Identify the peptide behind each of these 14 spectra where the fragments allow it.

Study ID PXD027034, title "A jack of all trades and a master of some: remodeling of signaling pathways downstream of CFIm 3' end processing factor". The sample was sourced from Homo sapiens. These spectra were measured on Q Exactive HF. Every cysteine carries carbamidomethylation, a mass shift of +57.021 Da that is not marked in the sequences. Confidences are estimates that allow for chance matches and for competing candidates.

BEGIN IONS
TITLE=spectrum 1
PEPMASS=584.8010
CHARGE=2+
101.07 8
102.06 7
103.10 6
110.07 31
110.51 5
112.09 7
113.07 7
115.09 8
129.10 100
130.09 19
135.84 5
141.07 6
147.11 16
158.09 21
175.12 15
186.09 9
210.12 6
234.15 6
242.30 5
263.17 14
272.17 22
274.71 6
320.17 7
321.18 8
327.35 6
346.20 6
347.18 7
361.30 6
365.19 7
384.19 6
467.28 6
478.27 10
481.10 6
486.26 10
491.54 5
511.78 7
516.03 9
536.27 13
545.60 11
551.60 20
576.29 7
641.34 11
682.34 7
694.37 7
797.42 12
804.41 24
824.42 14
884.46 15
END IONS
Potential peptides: no confident match

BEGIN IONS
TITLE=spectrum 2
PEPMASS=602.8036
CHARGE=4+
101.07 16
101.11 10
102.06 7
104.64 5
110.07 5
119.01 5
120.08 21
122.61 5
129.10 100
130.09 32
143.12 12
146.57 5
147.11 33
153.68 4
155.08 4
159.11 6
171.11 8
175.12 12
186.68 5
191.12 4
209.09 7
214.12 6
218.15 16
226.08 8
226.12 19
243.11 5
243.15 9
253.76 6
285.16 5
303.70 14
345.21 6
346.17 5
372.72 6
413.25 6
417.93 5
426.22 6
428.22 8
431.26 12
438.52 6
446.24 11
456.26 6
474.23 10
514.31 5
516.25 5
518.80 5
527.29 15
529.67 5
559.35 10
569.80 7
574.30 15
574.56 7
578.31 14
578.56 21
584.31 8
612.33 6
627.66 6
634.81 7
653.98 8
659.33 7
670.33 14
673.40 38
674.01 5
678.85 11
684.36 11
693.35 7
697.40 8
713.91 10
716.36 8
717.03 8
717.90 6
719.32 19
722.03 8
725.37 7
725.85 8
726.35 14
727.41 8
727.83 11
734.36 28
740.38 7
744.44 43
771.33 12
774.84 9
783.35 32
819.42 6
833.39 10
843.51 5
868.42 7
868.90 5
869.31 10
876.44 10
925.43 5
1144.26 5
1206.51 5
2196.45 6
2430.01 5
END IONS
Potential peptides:
  KNQSS(+79.97)EDILRDAQVANKNVAK 0.50
  KNQS(+79.97)SEDILRDAQVANKNVAK 0.50
Localization is not certain.
Protein match: Apoptosis-stimulating of p53 protein 2 (TP53BP2, Q13625) | Location: 477-497
Fragment annotation for the first candidate: y1-H2O (129.10) | y7 (744.44) | y6 (673.40) | y1 (147.11) | y1-NH3 (130.09) | b13++ (783.35) | b13-H3PO4++ (734.36) | precursor-H3PO4++++ isotope (578.56) | b12++ (719.32) | b2-NH3 (226.12) | y2 (218.15) | immonium Q (101.07) | precursor-H3PO4++++ (578.31) | b12-H3PO4++ (670.33) | internal-VA-CO (143.12) | y4 (431.26) | b7-H3PO4 (771.33) | b7 (869.31) | b16-H3PO4++ (876.44) | y13++ (713.91) | y5 (559.35) | a1 (101.11) | b2 (243.15) | b13-NH3++ (774.84) | y7-NH3 (727.41) | internal-ANKN (428.22) | internal-VA (171.11) | immonium E (102.06) | b11-H3PO4++ (634.81) | b15-H3PO4++ (819.42) | y3++ (159.11) | internal-LRDA (456.26) | internal-NV (214.12) | y4-H2O (413.25) | y7++ (372.72) | y8 (843.51) | internal-VAN (285.16) | b16++ (925.43) | internal-NQ (243.11)

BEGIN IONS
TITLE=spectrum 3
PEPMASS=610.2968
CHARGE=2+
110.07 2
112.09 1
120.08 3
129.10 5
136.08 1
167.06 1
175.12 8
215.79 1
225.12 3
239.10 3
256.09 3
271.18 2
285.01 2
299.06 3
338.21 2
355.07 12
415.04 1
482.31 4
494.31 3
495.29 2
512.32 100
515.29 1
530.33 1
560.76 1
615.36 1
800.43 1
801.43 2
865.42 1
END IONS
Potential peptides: not identified

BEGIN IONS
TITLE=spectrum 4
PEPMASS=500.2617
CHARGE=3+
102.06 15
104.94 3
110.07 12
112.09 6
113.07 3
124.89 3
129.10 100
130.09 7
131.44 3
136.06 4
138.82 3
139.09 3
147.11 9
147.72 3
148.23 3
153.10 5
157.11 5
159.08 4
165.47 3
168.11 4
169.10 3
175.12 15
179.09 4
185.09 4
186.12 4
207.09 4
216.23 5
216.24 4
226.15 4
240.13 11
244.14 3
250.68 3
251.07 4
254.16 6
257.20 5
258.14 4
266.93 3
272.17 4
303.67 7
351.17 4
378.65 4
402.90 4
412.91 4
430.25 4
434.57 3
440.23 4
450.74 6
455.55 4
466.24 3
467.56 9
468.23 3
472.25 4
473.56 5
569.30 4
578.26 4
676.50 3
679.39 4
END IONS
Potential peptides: no peptide assigned

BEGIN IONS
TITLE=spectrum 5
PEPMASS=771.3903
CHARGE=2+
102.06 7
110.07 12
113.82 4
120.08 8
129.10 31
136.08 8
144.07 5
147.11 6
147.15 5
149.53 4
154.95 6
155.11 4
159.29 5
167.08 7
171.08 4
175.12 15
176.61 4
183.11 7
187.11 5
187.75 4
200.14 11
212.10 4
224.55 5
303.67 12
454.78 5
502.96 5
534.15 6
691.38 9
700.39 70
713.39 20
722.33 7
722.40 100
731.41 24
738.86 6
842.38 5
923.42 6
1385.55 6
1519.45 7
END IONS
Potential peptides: no confident match

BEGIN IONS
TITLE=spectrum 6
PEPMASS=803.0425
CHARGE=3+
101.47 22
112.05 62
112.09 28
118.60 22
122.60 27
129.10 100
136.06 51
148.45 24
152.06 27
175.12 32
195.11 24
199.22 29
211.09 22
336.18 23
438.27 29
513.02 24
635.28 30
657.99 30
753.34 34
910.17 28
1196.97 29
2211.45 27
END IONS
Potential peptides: unidentified

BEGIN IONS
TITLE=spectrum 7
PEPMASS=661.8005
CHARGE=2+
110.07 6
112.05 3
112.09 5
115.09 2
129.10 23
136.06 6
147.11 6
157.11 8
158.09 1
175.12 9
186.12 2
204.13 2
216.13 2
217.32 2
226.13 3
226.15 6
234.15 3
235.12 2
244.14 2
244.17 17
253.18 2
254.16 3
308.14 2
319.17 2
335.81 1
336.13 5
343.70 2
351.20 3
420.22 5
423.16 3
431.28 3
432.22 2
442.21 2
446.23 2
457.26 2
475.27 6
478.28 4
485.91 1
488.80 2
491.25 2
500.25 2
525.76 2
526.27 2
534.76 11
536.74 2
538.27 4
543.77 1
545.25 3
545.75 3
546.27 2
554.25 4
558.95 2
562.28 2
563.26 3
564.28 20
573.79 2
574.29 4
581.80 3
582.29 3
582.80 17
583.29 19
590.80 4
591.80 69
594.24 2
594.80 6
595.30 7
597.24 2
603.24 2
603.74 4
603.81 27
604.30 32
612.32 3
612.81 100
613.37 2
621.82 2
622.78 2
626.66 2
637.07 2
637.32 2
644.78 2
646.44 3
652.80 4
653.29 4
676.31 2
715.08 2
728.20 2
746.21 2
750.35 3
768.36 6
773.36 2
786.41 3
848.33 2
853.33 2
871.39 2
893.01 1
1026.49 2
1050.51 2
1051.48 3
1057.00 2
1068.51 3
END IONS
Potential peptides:
  RPNTS(+79.97)PDRGSR 0.50
  RPNTSPDRGS(+79.97)R 0.30
  RPNT(+79.97)SPDRGSR 0.20
Localization is not certain.
Protein match: Zinc finger CCCH domain-containing protein 18 (ZC3H18, Q86VM9) | Location: 848-858
Fragment annotation for the first candidate: precursor-H3PO4++ (612.81) | y10-H3PO4++ (534.76) | y1 (175.12) | y1-H2O (157.11) | y4 (475.27) | immonium R-NH3 (112.09) | b5-H3PO4 (538.27) | precursor-NH3++ (653.29) | precursor-H2O++ (652.80) | b2 (254.16) | b7-H3PO4 (750.35) | y10-H3PO4 (1068.51) | b10-H3PO4++ (525.76) | y3 (319.17) | b10-H3PO4 (1050.51) | y2-H2O (244.14) | y4-H2O (457.26) | b7 (848.33) | b10-H3PO4++ isotope (526.27) | y1-NH3 (158.09)

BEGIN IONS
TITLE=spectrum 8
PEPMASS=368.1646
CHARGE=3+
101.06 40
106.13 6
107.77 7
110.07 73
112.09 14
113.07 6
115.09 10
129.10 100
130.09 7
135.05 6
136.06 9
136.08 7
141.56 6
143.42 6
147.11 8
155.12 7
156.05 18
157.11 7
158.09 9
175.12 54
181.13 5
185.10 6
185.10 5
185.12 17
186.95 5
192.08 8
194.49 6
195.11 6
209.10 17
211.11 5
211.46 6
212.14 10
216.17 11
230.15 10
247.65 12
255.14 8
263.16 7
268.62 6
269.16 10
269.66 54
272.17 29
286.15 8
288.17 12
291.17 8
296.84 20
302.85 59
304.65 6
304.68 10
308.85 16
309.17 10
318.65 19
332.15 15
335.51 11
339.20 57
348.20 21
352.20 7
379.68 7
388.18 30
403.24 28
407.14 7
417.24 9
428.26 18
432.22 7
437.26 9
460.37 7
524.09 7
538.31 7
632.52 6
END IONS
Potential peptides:
  TKS(+79.97)RT(+79.97)PPR 0.50
  T(+79.97)KSRT(+79.97)PPR 0.40
  T(+79.97)KS(+79.97)RTPPR 0.05
Localization is not certain.
Protein match: Serine/arginine repetitive matrix protein 2 (SRRM2, Q9UQ35) | Location: 1680-1687
Fragment annotation for the first candidate: y1 (175.12) | y6-H3PO4++ (388.18) | y2 (272.17) | b5-H3PO4++ (318.65) | y3++ (185.12) | immonium R-NH3 (112.09) | precursor-H3PO4+++ (335.51) | b2-H2O (212.14) | y5-H3PO4++ (304.68) | b2 (230.15) | y1-NH3 (158.09) | y2-NH3 (255.14) | y3-NH3 (352.20) | y1-H2O (157.11) | b6-H2O++ (407.14) | b4-NH3++ (268.62)

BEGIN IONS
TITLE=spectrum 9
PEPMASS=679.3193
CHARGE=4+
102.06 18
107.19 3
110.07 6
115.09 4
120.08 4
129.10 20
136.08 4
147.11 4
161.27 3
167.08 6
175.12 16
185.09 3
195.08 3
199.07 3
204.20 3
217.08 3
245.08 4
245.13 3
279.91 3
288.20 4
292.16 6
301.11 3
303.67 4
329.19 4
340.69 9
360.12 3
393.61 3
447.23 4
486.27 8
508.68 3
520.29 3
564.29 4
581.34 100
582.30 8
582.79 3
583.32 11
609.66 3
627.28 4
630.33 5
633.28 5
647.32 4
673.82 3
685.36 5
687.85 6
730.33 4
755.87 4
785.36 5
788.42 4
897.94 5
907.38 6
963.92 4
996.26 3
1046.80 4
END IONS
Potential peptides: unknown

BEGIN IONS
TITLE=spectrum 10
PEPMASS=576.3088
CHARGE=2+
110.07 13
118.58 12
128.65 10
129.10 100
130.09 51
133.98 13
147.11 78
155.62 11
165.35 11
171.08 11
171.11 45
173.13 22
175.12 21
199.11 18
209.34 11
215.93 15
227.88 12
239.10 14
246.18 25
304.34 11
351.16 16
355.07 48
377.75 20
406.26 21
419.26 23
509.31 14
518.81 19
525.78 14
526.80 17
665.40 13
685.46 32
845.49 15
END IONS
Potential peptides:
  TPTS(+79.97)PKTLVK 0.95
Modifications: phosphorylation on S4 | Share of listed intensity explained: 51% | Cleavages seen: 5 of 9 | Protein match: Tight junction protein 1 (TJP1, Q07157) | Location: 1567-1576
Fragment annotation: y1-H2O (129.10) | y1 (147.11) | y1-NH3 (130.09) | a2 (171.11) | y6 (685.46) | y2 (246.18) | y7-H3PO4++ (377.75) | b2 (199.11) | y9++ (525.78)

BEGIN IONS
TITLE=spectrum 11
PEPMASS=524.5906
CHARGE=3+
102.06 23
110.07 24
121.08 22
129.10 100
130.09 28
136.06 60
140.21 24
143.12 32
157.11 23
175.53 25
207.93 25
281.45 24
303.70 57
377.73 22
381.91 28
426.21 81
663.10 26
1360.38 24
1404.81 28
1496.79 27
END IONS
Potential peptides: no reliable match

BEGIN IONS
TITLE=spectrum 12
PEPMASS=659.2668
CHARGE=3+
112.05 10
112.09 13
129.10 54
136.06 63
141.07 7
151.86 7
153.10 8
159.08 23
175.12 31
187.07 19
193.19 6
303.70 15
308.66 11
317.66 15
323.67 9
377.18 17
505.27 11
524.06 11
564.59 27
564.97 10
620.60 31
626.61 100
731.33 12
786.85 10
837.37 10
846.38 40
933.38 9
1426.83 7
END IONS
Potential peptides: none found

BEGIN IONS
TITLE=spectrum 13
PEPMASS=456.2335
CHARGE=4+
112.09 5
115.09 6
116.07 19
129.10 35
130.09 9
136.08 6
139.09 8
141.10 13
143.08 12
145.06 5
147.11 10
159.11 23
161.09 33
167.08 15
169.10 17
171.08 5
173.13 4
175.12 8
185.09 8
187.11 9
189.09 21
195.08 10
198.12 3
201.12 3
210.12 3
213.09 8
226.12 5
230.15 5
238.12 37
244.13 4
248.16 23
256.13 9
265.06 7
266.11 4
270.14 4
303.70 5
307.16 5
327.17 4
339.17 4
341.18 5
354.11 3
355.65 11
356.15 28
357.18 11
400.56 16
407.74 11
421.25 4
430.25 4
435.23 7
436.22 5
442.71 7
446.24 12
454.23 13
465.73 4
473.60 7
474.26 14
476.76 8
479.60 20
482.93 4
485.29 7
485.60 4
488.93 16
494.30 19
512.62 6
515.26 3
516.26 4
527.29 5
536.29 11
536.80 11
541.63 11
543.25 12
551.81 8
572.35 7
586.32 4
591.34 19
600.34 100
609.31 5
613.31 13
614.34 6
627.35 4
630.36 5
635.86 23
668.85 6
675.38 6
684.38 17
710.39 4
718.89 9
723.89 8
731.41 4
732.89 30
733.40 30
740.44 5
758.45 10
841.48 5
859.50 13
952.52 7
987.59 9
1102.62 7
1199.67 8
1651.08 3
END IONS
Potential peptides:
  TSVS(+79.97)PAPDKTKRPETK 0.98
Modifications: phosphorylation on S4 | Share of listed intensity explained: 55% | Cleavages seen: 12 of 15 | Protein match: Zinc finger protein 217 (ZNF217, O75362) | Location: 845-860
Fragment annotation: y10++ (600.34) | y1-H2O (129.10) | a2 (161.09) | internal-SV-CO (159.11) | y2 (248.16) | y11++ (635.86) | b2 (189.09) | y2-NH3++ (116.07) | y8++ (494.30) | y10-H2O++ (591.34) | internal-PA (169.10) | y12++ (684.38) | y10+++ (400.56) | y4 (474.26) | b5-H3PO4 (454.23) | y7 (859.50) | internal-PA-CO (141.10) | b4-H3PO4 (357.18) | y1 (147.11) | y6 (758.45) | y8 (987.59) | y13-H3PO4++ (718.89) | internal-SV (187.11) | y1-NH3 (130.09) | y10 (1199.67) | internal-PD (213.09) | y9++ (551.81) | internal-PD-CO (185.09) | y9 (1102.62) | internal-S(+79.97)P (265.06) | y8-H2O++ (485.29) | y12-H2O++ (675.38) | y5 (630.36) | y7-H2O (841.48) | immonium R-NH3 (112.09) | y2-H2O (230.15) | internal-PDK (341.18) | b2-H2O (171.08) | y6-H2O (740.44) | b3-H2O (270.14) | internal-DK (244.13) | y7-H2O++ (421.25) | y11-NH3++ (627.35) | y7++ (430.25) | internal-SVS(+79.97) (354.11)

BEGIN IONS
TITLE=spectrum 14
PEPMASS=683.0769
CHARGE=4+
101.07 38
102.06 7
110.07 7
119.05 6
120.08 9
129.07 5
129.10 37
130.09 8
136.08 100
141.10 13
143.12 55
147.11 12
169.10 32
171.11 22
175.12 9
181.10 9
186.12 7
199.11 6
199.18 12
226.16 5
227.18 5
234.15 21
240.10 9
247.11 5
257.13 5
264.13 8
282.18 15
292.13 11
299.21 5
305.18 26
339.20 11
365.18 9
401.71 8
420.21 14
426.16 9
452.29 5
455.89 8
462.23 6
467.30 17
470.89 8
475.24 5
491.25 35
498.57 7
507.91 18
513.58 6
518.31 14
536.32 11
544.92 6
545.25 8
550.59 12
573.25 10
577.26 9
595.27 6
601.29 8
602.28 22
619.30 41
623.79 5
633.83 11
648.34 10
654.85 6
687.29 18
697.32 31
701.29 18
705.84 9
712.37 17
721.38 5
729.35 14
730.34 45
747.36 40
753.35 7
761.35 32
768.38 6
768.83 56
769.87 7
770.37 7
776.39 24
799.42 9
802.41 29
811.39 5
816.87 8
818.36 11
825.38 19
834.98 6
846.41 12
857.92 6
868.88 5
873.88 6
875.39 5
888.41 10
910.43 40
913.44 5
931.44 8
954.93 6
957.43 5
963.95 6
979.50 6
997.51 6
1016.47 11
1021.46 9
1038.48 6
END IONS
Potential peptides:
  AVPALGKSPPHHS(+79.97)GFQQYQQADASK 0.70
  AVPALGKS(+79.97)PPHHSGFQQYQQADASK 0.25
Localization is not certain.
Protein match: Nonsense-mediated mRNA decay factor SMG7 (SMG7, Q92540) | Location: 774-798
Fragment annotation for the first candidate: immonium Y (136.08) | a2 (143.12) | y7-NH3 (730.34) | y6 (619.30) | y7 (747.36) | y8 (910.43) | immonium Q (101.07) | y1-H2O (129.10) | y5 (491.25) | internal-PA (169.10) | y3 (305.18) | y6-NH3 (602.28) | b2 (171.11) | y2 (234.15) | internal-PALGK (467.30) | internal-PAL (282.18) | y4 (420.21) | y7-H2O (729.35) | internal-PA-CO (141.10) | y1 (147.11) | b16++ (846.41) | b4 (339.20) | internal-QY (292.13) | y7-H2O++ (365.18) | y9-NH3 (1021.46) | immonium F (120.08) | y6-H2O (601.29) | y1-NH3 (130.09) | internal-QY-CO (264.13) | internal-GK (186.12) | immonium H (110.07) | y9 (1038.48) | internal-QQ (257.13) | b5 (452.29) | internal-LGK (299.21)